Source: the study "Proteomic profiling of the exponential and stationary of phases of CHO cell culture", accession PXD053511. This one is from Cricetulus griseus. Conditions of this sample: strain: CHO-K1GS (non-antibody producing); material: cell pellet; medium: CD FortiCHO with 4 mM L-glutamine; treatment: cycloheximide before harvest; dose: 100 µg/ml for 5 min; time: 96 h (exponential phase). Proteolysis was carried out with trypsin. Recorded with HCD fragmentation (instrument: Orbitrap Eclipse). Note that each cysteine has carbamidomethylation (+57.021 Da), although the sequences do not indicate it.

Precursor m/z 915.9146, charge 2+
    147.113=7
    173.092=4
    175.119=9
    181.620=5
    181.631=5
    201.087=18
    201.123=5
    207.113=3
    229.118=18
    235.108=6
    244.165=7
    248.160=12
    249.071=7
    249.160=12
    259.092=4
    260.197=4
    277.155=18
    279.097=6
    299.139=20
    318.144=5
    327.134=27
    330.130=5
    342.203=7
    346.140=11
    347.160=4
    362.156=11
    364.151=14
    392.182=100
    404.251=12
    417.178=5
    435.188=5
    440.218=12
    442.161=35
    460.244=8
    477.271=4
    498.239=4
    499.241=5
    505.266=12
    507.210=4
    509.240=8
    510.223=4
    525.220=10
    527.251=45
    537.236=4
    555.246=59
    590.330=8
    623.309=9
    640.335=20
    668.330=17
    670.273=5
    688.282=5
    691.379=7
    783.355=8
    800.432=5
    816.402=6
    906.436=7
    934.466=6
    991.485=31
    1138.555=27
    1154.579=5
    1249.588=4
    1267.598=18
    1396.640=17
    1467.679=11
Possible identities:
  EAYAEEFGNETWGVTK, probability 0.99
Molecular formula: C82H115N19O29
Precursor error: +2.1 ppm
Intensity explained: 28%
Backbone bonds with an ion: 12 of 15
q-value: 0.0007
Cleavage: one end was not made by the enzyme
Assigned peaks: 147.113 -> y1, 173.092 -> a2, 201.087 -> b2, 248.160 -> y2, 330.130 -> int AEE, 346.140 -> b3-H2O, 364.151 -> b3, 404.251 -> y4, 417.178 -> b4-H2O, 435.188 -> b4, 590.330 -> y5, 691.379 -> y6, 934.466 -> y8, 991.485 -> y9, 1138.555 -> y10, 1249.588 -> y11-H2O, 1267.598 -> y11, 1396.640 -> y12, 1467.679 -> y13